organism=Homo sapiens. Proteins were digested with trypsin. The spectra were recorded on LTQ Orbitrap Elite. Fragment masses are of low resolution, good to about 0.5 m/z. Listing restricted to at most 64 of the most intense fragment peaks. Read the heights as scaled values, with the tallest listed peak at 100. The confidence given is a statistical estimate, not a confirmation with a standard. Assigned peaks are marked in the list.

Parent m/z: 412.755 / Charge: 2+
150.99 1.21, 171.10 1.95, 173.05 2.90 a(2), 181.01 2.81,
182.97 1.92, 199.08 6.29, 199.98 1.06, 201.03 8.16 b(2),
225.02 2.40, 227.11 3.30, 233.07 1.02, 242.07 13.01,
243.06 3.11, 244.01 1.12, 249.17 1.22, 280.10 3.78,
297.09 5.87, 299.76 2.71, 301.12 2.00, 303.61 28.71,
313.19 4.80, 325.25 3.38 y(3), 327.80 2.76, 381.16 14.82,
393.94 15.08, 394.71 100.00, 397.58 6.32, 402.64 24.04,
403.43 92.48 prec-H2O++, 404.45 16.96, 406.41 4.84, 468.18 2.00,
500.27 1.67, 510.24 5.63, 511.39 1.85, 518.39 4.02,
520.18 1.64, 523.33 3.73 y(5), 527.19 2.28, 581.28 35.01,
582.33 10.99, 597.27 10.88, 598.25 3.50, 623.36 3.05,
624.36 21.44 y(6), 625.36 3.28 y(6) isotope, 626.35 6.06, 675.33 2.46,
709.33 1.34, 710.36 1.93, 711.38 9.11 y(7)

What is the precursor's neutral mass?
The m/z less the proton mass (1.00728), all multiplied by 2, is 823.495 Da.

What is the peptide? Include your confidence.
1. ISTVVSSK[+4.0251] (fairly confident, 95%)

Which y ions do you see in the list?
y3, y5, y6 and y7.